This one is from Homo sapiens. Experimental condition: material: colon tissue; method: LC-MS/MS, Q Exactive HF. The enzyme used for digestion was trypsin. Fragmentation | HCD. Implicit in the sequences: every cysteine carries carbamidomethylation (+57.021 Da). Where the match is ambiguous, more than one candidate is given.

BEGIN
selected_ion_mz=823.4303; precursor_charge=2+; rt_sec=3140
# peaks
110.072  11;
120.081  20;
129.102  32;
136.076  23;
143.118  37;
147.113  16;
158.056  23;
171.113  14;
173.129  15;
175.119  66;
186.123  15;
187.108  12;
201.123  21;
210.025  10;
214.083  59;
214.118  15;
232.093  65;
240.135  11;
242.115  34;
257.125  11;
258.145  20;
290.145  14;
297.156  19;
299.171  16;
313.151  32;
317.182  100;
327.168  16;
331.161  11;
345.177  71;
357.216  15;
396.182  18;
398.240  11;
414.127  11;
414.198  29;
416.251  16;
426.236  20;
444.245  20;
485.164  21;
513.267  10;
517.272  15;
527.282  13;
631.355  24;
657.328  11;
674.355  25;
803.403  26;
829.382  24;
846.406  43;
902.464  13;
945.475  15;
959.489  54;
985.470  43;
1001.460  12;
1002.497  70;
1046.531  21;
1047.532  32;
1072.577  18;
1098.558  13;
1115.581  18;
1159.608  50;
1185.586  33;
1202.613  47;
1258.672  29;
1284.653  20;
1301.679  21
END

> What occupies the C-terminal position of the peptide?
R, arginine.

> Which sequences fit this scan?
SSGIVSLGVGDR(cit)NIDR (confident)

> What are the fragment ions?
175.119 -> y1; 290.145 -> y2; 517.272 -> y4; 674.355 -> y5; 846.406 -> y7; 945.475 -> y8; 1002.497 -> y9; 1115.581 -> y10; 1202.613 -> y11; 1301.679 -> y12; 232.093 -> b3; 345.177 -> b4; 444.245 -> b5; 657.328 -> y5-NH3; 829.382 -> y7-NH3; 985.470 -> y9-NH3; 1098.558 -> y10-NH3; 1185.586 -> y11-NH3; 1284.653 -> y12-NH3; 214.083 -> b3-H2O; 327.168 -> b4-H2O; 426.236 -> b5-H2O; 513.267 -> b6-H2O; 317.182 -> a4; 416.251 -> a5; 143.118 -> int(GI-CO); 171.113 -> int(GI); 173.129 -> int(SL-CO); 187.108 -> int(VS); 201.123 -> int(SL); 214.118 -> int(GVG); 240.135 -> int(SGI-H2O); 258.145 -> int(SGI); 357.216 -> int(SGIV)